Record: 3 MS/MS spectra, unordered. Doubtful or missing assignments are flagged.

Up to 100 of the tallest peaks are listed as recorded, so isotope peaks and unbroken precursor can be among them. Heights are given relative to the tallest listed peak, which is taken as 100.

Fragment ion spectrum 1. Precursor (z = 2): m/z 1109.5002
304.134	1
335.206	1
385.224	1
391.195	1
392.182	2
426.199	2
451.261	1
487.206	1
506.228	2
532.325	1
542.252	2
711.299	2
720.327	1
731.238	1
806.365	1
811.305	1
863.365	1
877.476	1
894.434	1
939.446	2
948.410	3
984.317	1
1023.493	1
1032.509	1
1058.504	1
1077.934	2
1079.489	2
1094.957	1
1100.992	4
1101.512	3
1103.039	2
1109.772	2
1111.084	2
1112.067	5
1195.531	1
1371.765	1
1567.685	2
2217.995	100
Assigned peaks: y3 +ESR at 391.20 | y4 +D at 506.23 | y8 at 894.43 | y9 +E at 1023.49 | b3 +WHY at 487.21 | b9 at 1195.53 | y7-17 at 806.37 | p-17^2 at 1100.99 | p at 2218.00
Putative peptide: WHYNEQSLHEALFGDESR
Confidence: possible

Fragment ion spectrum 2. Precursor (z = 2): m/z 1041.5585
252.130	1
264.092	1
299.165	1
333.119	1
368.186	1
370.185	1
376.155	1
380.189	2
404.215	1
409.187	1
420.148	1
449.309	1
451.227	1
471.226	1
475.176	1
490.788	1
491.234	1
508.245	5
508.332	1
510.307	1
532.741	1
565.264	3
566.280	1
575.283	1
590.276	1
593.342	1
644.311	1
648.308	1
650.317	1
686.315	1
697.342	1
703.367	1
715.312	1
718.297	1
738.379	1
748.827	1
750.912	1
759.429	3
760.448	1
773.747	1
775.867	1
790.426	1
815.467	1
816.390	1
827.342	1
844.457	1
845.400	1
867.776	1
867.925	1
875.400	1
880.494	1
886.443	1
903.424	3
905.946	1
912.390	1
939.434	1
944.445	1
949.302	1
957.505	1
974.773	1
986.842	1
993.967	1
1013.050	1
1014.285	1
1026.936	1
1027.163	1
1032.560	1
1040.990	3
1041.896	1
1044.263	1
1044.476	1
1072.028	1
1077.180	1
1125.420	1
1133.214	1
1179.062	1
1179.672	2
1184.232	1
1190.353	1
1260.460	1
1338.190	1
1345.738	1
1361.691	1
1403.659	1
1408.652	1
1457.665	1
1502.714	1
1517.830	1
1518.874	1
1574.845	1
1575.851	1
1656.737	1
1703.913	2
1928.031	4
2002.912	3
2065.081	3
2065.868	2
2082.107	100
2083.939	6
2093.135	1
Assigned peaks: y4 at 404.22 | y9 at 815.47 | y13 at 1179.67 | y17 at 1517.83 | y17^2 at 759.43 | y18 +G at 1574.85 | y22 at 1928.03 | y23^2 +P at 1013.05 | b3 +GPP at 252.13 | b5 +GA at 380.19 | b6 +Q at 508.25 | b7 +G at 565.26 | b10 +PPG at 816.39 | b11 +S at 903.42 | y17-17^2 at 750.91 | b8-18 at 644.31 | p-18^2 at 1032.56
Putative peptide: GPPGAQGPPGSPGPLGIAGLTGAR
Confidence: probable
Monoisotopic mass: 2081.1018 Da; Order taken from the database: G4-A5, P8-G10, P12-L15, G16-L20, T21-R24

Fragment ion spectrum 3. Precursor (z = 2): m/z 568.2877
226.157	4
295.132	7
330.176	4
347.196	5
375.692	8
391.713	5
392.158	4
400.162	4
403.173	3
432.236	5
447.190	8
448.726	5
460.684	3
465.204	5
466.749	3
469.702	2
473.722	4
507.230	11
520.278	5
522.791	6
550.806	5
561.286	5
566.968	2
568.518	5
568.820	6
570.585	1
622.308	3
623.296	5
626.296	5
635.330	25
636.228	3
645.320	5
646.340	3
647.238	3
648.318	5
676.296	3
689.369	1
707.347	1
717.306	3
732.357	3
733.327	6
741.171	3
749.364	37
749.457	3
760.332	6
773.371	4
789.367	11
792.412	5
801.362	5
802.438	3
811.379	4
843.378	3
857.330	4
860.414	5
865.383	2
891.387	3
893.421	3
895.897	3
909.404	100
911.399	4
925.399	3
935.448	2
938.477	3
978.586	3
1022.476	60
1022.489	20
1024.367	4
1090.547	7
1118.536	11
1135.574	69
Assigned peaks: y4 at 507.23 | y5 +K at 635.33 | y7 +C[+57.0215]N at 909.40 | y8 +L at 1022.49 | b6 at 789.37 | b7 +A at 860.41 | y3-17 at 330.18 | y7-18 at 891.39 | b7-17 at 843.38 | p at 1135.57 | int. C[+57.0215]NK at 403.17
Putative peptide: ILC[+57.0215]NKC[+57.0215]ATR
Confidence: confident
Monoisotopic mass: 1134.5638 Da; Order taken from the database: C3-N4, T8-R9

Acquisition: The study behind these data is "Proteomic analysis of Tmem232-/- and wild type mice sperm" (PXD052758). The specimen is from Mus musculus. The proteins were cleaved with trypsin. The data come from timsTOF Pro. These are deconvoluted peaks, so an ion of higher charge, the precursor included, can appear at its 1+ m/z.